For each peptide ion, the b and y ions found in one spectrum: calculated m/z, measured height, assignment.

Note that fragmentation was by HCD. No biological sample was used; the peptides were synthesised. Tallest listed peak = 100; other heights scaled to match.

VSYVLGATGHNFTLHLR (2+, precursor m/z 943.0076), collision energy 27
x:175.119; intensity:18; annotation:y1
x:288.203; intensity:16; annotation:y2
x:350.171; intensity:42; annotation:b3
x:425.262; intensity:19; annotation:y3
x:449.239; intensity:30; annotation:b4
x:538.346; intensity:8; annotation:y4
x:547.796; intensity:5; annotation:y9²⁺
x:562.324; intensity:5; annotation:b5
x:633.839; intensity:8; annotation:y11²⁺
x:639.394; intensity:11; annotation:y5
x:662.349; intensity:43; annotation:y12²⁺
x:690.382; intensity:7; annotation:b7
x:718.891; intensity:55; annotation:y13²⁺
x:768.426; intensity:34; annotation:y14²⁺
x:786.462; intensity:13; annotation:y6
x:849.957; intensity:22; annotation:y15²⁺
x:893.473; intensity:16; annotation:y16²⁺
x:900.505; intensity:20; annotation:y7
x:985.510; intensity:10; annotation:b10
x:1037.564; intensity:20; annotation:y8
x:1094.585; intensity:44; annotation:y9
x:1195.633; intensity:58; annotation:y10
x:1246.621; intensity:5; annotation:b12
x:1266.670; intensity:25; annotation:y11
x:1323.692; intensity:100; annotation:y12
x:1436.776; intensity:53; annotation:y13
x:1460.753; intensity:8; annotation:b14
x:1597.812; intensity:6; annotation:b15
x:1710.896; intensity:10; annotation:b16

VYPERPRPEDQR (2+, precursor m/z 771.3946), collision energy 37
x:175.119; intensity:12; annotation:y1
x:263.139; intensity:5; annotation:b2
x:303.178; intensity:100; annotation:y2
x:418.204; intensity:6; annotation:y3
x:527.281; intensity:4; annotation:y8²⁺
x:620.309; intensity:26; annotation:b10²⁺
x:640.329; intensity:6; annotation:y10²⁺
x:644.300; intensity:8; annotation:y5
x:645.336; intensity:5; annotation:b5
x:684.339; intensity:5; annotation:b11²⁺
x:1124.585; intensity:7; annotation:b9
x:1239.612; intensity:9; annotation:b10

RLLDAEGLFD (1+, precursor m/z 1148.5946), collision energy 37
x:270.192; intensity:9; annotation:b2
x:281.113; intensity:6; annotation:y2
x:383.277; intensity:18; annotation:b3
x:498.303; intensity:100; annotation:b4
x:569.341; intensity:6; annotation:b5
x:698.383; intensity:14; annotation:b6
x:755.405; intensity:8; annotation:b7
x:868.489; intensity:6; annotation:b8
x:1015.557; intensity:9; annotation:b9

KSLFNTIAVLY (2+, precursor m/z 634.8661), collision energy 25
x:182.081; intensity:39; annotation:y1
x:295.165; intensity:68; annotation:y2
x:394.234; intensity:3; annotation:y3
x:402.734; intensity:6; annotation:b7²⁺
x:438.253; intensity:30; annotation:b8²⁺
x:465.271; intensity:3; annotation:y4
x:476.287; intensity:2; annotation:b4
x:487.787; intensity:23; annotation:b9²⁺
x:544.329; intensity:7; annotation:b10²⁺
x:590.330; intensity:1; annotation:b5
x:691.377; intensity:3; annotation:b6
x:804.461; intensity:8; annotation:b7
x:875.499; intensity:37; annotation:b8
x:974.567; intensity:100; annotation:b9
x:1087.651; intensity:24; annotation:b10

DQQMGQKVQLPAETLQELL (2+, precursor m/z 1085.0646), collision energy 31
x:132.102; intensity:9; annotation:y1
x:244.093; intensity:15; annotation:b2
x:245.186; intensity:9; annotation:y2
x:372.151; intensity:35; annotation:b3
x:374.229; intensity:4; annotation:y3
x:502.287; intensity:13; annotation:y4
x:503.192; intensity:11; annotation:b4
x:560.213; intensity:7; annotation:b5
x:627.319; intensity:4; annotation:b11²⁺
x:688.272; intensity:15; annotation:b6
x:727.359; intensity:13; annotation:b13²⁺
x:777.883; intensity:15; annotation:b14²⁺
x:816.367; intensity:4; annotation:b7
x:834.425; intensity:7; annotation:b15²⁺
x:898.454; intensity:13; annotation:b16²⁺
x:915.435; intensity:33; annotation:b8
x:962.975; intensity:33; annotation:b17²⁺
x:1013.551; intensity:37; annotation:y9
x:1027.551; intensity:11; annotation:y18²⁺
x:1043.494; intensity:37; annotation:b9
x:1126.635; intensity:9; annotation:y10
x:1156.578; intensity:100; annotation:b10
x:1324.668; intensity:9; annotation:b12

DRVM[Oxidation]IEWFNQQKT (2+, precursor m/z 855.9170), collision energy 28
x:248.160; intensity:92; annotation:y2
x:272.135; intensity:8; annotation:b2
x:376.219; intensity:25; annotation:y3
x:473.726; intensity:17; annotation:b7²⁺
x:504.278; intensity:17; annotation:y4
x:518.239; intensity:33; annotation:b4
x:604.282; intensity:17; annotation:b9²⁺
x:618.321; intensity:33; annotation:y5
x:631.323; intensity:42; annotation:b5
x:668.311; intensity:42; annotation:b10²⁺
x:732.340; intensity:25; annotation:b11²⁺
x:760.366; intensity:100; annotation:b6
x:765.389; intensity:25; annotation:y6
x:796.388; intensity:17; annotation:b12²⁺
x:798.404; intensity:50; annotation:y12²⁺
x:946.445; intensity:92; annotation:b7
x:951.468; intensity:33; annotation:y7
x:1080.511; intensity:8; annotation:y8
x:1093.514; intensity:92; annotation:b8
x:1207.556; intensity:67; annotation:b9
x:1335.615; intensity:42; annotation:b10
x:1463.674; intensity:33; annotation:b11

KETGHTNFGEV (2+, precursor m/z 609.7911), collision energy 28
x:118.086; intensity:5; annotation:y1
x:247.129; intensity:3; annotation:y2
x:258.145; intensity:2; annotation:b2
x:304.150; intensity:4; annotation:y3
x:359.193; intensity:2; annotation:b3
x:384.685; intensity:6; annotation:b7²⁺
x:416.214; intensity:2; annotation:b4
x:451.219; intensity:5; annotation:y4
x:458.220; intensity:13; annotation:b8²⁺
x:486.730; intensity:19; annotation:b9²⁺
x:551.252; intensity:100; annotation:b10²⁺
x:553.273; intensity:12; annotation:b5
x:565.262; intensity:3; annotation:y5
x:654.321; intensity:5; annotation:b6
x:666.309; intensity:4; annotation:y6
x:768.363; intensity:8; annotation:b7
x:803.368; intensity:1; annotation:y7
x:860.390; intensity:2; annotation:y8
x:915.432; intensity:9; annotation:b8
x:961.437; intensity:8; annotation:y9
x:972.453; intensity:8; annotation:b9
x:1090.480; intensity:5; annotation:y10
x:1101.496; intensity:6; annotation:b10

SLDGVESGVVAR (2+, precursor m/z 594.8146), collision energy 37
x:175.119; intensity:20; annotation:y1
x:201.123; intensity:35; annotation:b2
x:246.156; intensity:9; annotation:y2
x:316.150; intensity:11; annotation:b3
x:345.224; intensity:10; annotation:y3
x:373.172; intensity:14; annotation:b4
x:444.293; intensity:2; annotation:y4
x:472.240; intensity:4; annotation:b5
x:501.314; intensity:21; annotation:y5
x:588.346; intensity:56; annotation:y6
x:717.389; intensity:100; annotation:y7
x:816.457; intensity:13; annotation:y8
x:873.479; intensity:50; annotation:y9
x:988.506; intensity:65; annotation:y10